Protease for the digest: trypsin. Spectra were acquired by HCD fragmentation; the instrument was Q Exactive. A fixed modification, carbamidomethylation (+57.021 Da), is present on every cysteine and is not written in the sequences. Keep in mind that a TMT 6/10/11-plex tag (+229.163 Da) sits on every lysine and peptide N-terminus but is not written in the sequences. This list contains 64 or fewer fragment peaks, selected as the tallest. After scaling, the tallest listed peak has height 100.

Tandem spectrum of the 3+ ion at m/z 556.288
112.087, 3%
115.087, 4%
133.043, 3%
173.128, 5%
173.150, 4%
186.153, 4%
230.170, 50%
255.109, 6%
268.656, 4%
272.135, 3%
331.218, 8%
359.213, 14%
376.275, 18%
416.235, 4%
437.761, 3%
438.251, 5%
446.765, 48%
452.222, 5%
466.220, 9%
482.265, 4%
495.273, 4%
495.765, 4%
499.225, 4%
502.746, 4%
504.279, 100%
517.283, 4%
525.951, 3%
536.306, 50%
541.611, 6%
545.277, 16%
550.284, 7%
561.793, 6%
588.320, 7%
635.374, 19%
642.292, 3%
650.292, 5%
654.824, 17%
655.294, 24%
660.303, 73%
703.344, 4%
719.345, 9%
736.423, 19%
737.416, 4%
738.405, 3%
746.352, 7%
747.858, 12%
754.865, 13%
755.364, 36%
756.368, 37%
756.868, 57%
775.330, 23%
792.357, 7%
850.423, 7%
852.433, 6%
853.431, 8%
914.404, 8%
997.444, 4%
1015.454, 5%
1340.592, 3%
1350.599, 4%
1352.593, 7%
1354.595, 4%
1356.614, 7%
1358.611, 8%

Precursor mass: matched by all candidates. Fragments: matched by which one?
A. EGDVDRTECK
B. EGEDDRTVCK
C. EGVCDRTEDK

The answer is B. Count of matched b and y ions: 6 for A, 15 for B and 4 for C.

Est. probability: 99%
Assignments:
m/z 112.09: immonium R-NH3
m/z 133.04: immonium C(cam)
m/z 230.17: tag ion
m/z 268.66: y2^2
m/z 272.14: int(DR)
m/z 331.22: a1
m/z 359.21: b1
m/z 376.28: y1
m/z 416.24: b2
m/z 437.76: y5-H2O^2
m/z 438.25: y5-NH3^2
m/z 446.77: y5^2
m/z 466.22: b6^2
m/z 495.27: y6-H2O^2
m/z 495.77: y6-NH3^2
m/z 504.28: y6^2
m/z 517.28: a3
m/z 536.31: y2
m/z 545.28: b3
m/z 550.28: precursor-H2O^3
m/z 561.79: y7^2
m/z 635.37: y3
m/z 642.29: b4-H2O
m/z 654.82: y9^2
m/z 660.30: b4
m/z 736.42: y4
m/z 775.33: b5
m/z 914.40: b6-NH3
m/z 1015.45: b7-NH3